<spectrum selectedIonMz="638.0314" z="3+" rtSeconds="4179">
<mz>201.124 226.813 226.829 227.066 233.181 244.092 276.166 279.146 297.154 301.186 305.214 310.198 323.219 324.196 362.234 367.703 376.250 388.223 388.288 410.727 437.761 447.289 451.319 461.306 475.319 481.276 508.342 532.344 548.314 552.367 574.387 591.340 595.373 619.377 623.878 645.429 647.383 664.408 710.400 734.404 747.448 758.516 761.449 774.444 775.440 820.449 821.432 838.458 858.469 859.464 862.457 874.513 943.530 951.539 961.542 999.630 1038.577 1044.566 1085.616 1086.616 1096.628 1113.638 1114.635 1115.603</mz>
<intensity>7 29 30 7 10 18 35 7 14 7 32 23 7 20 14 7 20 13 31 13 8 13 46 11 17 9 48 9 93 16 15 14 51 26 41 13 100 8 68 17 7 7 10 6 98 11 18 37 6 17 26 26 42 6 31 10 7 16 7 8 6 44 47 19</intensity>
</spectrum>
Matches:
1. [+304.2071]-GWVQVSIQDSGK[+304.2071] (almost certain, 99%)
Modifications: a TMTpro tag on the N-terminus and a TMTpro tag on K12
Precursor mass error: +0.7 ppm
Matched intensity: 52%
Bond coverage: 11 of 11
Neutral mass: 1911.072 Da
Residues whose order the peaks leave open: none
Peak assignments:
y1: 451.32
y2: 508.34
y3: 595.37
y4: 710.40
y5: 838.46
y6: 951.54
y7: 1038.58
b1: 362.23
b2: 548.31
b3: 647.38
b4: 775.44
b5: 874.51
b6: 961.54
y5-18: 820.45
y5-17: 821.43
y5-18^2: 410.73
b6-18: 943.53
a4: 747.45
SI internal: 201.12
QD internal: 244.09
cleaved tag: 305.21

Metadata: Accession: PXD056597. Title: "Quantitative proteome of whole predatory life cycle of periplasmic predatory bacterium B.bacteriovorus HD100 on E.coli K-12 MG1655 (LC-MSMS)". The specimen is from Bdellovibrio bacteriovorus HD100. The sample: strain: HD100 and K-12 MG1655; material: cell pellet; genotype: wild type; medium: Ca/HEPES buffer. The proteins were cleaved with trypsin. Instrument for these spectra: Orbitrap Fusion Lumos.